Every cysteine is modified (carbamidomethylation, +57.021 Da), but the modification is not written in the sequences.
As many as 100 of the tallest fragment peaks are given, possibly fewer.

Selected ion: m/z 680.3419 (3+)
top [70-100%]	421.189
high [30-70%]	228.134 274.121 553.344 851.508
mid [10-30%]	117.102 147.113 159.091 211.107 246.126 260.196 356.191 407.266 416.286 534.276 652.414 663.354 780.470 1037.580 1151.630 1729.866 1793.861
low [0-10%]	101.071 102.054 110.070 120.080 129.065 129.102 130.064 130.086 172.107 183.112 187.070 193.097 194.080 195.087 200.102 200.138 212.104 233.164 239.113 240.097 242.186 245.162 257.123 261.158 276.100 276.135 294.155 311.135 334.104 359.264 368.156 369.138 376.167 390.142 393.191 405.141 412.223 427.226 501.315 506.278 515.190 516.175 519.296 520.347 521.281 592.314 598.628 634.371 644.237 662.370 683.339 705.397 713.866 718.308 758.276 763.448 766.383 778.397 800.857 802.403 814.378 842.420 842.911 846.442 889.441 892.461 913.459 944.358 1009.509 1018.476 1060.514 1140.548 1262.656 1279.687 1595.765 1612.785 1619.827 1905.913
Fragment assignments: 147.11 (y1+ +K) | 260.20 (y2+ +L) | 359.26 (y3+ +V) | 416.29 (y4+ +G) | 553.34 (y5+ +H) | 652.41 (y6+ +V) | 780.47 (y7+ +Q) | 851.51 (y8+ +A) | 1037.58 (y9+ +W) | 519.30 (y9++) | 1151.63 (y10+ +N) | 1279.69 (y11+ +Q) | 713.87 (y12++ +M(ox)) | 1612.79 (y14+ +GE) | 842.42 (y15++ +A) | 228.13 (b2+ +VQ) | 356.19 (b3+ +Q) | 427.23 (b4+ +A) | 129.10 (y1-H2O+) | 130.09 (y1-NH3+) | 242.19 (y2-H2O+) | 763.45 (y7-NH3+) | 1262.66 (y11-NH3+) | 1595.77 (y14-NH3+) | 1619.83 (y15-CH4SO+) | 1793.86 (y16-H2O+) | 211.11 (b2-NH3+) | 200.14 (a2+) | 129.07 (internal AG) | 172.11 (internal QA-CO) | 187.07 (internal GE) | 195.09 (internal HG) | 200.10 (internal QA) | 257.12 (internal QQ) | 276.10 (internal M(ox)Q) | 294.16 (internal VHG) | 334.10 (internal GEM(ox)) | 390.14 (internal M(ox)QN) | 405.14 (internal EM(ox)Q) | 101.07 (imm Q) | 102.05 (imm E) | 110.07 (imm H) | 159.09 (imm W)
Shortlist:
  VQQAGEM(ox)QNWAQVHGVLK, 0.99
Modified residues: oxidation on M7
Share of listed intensity explained: 51%
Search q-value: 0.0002
Neutral mass: 2038.004 Da
Order not fixed by the main ion series: V1-Q2, G5-E6

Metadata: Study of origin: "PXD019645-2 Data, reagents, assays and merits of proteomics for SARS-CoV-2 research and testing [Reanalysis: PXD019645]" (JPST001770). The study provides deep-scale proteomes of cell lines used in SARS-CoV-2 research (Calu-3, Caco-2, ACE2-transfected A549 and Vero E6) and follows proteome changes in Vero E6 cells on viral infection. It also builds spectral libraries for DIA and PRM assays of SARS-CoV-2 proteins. Enzyme used for proteolysis: trypsin. What were the spectra measured on? Orbitrap Fusion Lumos.